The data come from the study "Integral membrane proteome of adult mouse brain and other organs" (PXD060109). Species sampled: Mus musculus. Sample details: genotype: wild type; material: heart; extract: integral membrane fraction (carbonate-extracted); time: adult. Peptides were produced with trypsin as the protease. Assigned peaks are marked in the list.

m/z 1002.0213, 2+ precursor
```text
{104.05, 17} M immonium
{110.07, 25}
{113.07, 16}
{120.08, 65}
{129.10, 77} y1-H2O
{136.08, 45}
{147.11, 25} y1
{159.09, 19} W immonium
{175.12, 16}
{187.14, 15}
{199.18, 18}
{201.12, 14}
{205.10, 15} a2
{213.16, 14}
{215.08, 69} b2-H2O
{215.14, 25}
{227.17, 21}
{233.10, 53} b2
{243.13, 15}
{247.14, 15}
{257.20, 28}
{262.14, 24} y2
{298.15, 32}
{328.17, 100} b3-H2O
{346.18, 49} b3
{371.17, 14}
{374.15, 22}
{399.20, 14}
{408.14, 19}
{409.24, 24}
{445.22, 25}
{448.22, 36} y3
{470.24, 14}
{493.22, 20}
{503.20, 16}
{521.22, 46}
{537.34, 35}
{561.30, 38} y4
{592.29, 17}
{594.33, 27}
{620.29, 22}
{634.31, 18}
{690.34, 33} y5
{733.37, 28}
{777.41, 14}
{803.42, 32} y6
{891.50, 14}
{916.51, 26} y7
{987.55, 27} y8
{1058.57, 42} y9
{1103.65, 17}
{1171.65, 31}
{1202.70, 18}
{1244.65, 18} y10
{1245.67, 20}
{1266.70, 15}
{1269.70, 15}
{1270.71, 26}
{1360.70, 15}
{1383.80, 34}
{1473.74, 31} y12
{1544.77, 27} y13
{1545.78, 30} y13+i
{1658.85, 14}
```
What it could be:
* MTILANDWAALLELWDK: 99%
Precursor mass error: +2.3 ppm; Bonds covered: 14 of 16; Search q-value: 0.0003; Protein's organism: Mus musculus; Residues the ladder does not order: M1-T2, N6-D7
Likely co-fragmented peptide: GMGGAFVLVLYDEIKKYV/2 at m/z 1001.54, with 374.15 -> b5, 409.24 -> y3, 521.22 -> b6, 537.34 -> y4, 620.29 -> b7, 733.37 -> b8, 1269.70 -> y10